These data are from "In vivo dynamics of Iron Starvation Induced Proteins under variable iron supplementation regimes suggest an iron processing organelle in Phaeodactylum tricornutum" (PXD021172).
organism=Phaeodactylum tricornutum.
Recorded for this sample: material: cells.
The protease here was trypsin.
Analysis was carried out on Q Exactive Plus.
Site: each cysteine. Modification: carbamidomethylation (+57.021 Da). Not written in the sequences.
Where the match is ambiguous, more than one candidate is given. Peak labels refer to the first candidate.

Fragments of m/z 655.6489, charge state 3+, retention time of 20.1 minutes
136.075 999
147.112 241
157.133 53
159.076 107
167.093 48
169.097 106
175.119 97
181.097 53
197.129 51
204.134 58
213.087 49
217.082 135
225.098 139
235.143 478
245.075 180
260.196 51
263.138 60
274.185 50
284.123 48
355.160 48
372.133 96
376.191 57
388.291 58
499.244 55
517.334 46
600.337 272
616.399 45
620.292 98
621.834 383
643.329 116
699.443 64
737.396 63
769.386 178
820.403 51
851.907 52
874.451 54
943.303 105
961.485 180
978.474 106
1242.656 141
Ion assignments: 147.112 (y1 +K) | 600.337 (y5) | 737.396 (y6 +H) | 874.451 (y7 +H) | 961.485 (y8 +S) | 1242.656 (y11 +PAI) | 621.834 (y11++) | 851.907 (y15++) | 263.138 (b2 +VY) | 235.143 (a2) | 169.097 (internal PA) | 213.087 (internal DP) | 217.082 (internal TD) | 225.098 (internal SH) | 245.075 (internal DE) | 284.123 (internal DPA) | 355.160 (internal PEQ) | 643.329 (internal PAISHH) | 136.075 (imm Y)
ID: VYDETDPAISHHPEQVK
Assignment confidence: 0.90
Other contenders: none close
Mods: none
Molecular formula: C86H129N23O30
Theoretical neutral mass: 1963.9276 Da
Share of listed intensity explained: 71%
Cleavages seen: 7 of 16
Protein match: 2-oxoglutarate dehydrogenase, mitochondrial (PTTT1_LOCUS17809, A0A8J9X2L8)
Protein positions: 929-945
Species: Phaeodactylum tricornutum
Neutral mass: 1963.925 Da